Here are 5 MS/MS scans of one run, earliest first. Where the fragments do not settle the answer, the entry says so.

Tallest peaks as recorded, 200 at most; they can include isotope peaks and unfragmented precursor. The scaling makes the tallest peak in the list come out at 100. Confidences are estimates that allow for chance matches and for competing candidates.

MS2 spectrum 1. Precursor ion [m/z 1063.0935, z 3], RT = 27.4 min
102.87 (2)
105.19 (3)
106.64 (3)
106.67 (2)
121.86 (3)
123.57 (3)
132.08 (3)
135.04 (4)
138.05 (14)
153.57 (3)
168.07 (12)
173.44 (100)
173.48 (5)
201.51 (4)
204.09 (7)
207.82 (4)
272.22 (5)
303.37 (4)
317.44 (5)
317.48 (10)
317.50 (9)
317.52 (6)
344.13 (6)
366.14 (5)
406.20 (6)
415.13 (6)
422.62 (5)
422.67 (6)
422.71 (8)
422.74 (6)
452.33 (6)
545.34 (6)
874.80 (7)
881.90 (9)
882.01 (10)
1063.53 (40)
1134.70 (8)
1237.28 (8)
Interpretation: no reliable match

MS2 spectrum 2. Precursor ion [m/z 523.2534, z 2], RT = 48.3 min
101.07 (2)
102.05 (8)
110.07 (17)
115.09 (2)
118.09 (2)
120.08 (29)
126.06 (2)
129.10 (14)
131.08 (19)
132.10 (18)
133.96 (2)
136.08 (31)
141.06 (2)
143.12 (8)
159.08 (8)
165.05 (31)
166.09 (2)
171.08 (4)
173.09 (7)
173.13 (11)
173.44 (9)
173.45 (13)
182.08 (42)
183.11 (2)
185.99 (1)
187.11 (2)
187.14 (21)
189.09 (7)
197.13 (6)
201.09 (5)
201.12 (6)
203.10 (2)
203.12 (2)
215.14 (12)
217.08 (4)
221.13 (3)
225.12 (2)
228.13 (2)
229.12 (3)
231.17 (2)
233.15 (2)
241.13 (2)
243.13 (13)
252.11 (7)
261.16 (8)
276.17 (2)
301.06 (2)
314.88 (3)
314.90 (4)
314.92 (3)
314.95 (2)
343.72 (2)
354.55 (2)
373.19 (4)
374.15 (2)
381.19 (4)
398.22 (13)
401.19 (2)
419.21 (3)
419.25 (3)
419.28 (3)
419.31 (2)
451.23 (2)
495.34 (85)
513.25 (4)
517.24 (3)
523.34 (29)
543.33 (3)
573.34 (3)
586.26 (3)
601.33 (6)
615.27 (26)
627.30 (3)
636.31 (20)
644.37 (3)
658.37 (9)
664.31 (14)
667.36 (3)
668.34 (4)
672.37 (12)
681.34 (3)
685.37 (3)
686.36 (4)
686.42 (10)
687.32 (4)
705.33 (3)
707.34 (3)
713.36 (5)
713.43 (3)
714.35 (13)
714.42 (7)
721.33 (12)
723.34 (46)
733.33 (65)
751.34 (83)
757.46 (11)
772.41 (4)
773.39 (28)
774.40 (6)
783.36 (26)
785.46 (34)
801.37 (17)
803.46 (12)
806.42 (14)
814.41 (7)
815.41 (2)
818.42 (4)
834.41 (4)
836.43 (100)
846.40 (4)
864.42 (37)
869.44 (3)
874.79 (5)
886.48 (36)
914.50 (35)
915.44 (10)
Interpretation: SERGSFSLY
Certainty: very likely
Could also be: -
Molecular formula: C46H68N12O16
Calculated monoisotopic mass: 1044.4876 Da
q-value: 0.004
Assignments:
imm. E: 102.05
imm. F: 120.08
imm. Y: 136.08
y1: 182.08
a2: 189.09
b2: 217.08
b3: 373.19
b5: 517.24
a6: 636.31
b6: 664.31
a7: 723.34
b7-18: 733.33
b7: 751.34
a8: 836.43
b8-18: 846.40
b8: 864.42

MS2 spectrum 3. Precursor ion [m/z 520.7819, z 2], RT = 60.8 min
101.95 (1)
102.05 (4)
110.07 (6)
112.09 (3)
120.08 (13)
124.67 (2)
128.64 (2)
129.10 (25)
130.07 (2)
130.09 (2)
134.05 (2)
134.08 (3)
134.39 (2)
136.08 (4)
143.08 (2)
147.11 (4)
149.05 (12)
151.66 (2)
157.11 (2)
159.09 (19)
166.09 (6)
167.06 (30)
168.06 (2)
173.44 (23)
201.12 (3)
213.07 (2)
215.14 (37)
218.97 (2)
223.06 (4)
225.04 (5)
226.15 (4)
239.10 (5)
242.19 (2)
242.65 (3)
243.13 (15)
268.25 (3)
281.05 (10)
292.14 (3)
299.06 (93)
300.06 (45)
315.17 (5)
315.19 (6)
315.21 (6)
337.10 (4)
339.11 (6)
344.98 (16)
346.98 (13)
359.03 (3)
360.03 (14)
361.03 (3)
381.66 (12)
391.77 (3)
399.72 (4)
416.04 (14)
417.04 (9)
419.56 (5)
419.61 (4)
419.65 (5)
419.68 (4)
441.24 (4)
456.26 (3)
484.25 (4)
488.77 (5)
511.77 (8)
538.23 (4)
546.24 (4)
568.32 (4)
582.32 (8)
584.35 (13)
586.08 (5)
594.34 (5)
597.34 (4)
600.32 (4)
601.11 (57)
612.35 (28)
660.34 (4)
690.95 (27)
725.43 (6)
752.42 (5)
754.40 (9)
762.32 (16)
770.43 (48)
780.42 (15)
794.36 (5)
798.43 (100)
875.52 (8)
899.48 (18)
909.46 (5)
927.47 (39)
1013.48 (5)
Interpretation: no reliable match

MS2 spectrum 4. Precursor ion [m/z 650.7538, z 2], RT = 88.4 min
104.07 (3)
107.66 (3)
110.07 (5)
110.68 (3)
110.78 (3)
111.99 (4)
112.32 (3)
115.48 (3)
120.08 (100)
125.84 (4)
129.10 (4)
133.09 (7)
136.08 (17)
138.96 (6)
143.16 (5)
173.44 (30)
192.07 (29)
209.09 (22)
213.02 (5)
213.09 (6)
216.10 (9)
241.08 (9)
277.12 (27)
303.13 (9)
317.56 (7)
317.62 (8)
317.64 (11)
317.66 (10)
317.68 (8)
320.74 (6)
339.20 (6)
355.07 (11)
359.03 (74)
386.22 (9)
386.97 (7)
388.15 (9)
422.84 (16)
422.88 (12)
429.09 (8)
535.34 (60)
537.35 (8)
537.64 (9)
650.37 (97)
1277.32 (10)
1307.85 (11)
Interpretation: no peptide assigned

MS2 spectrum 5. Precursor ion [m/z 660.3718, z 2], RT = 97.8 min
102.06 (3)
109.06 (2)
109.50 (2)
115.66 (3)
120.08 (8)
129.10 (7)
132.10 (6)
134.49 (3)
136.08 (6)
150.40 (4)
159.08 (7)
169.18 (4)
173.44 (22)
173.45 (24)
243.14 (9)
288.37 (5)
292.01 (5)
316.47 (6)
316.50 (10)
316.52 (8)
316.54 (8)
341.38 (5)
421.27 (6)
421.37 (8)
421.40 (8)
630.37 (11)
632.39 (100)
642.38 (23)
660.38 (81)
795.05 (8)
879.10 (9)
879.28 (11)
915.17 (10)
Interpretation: no reliable match

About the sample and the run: The sample material stems from Homo sapiens. The peptides under study were measured in the absence of a protease digestion step. Run on Orbitrap Fusion.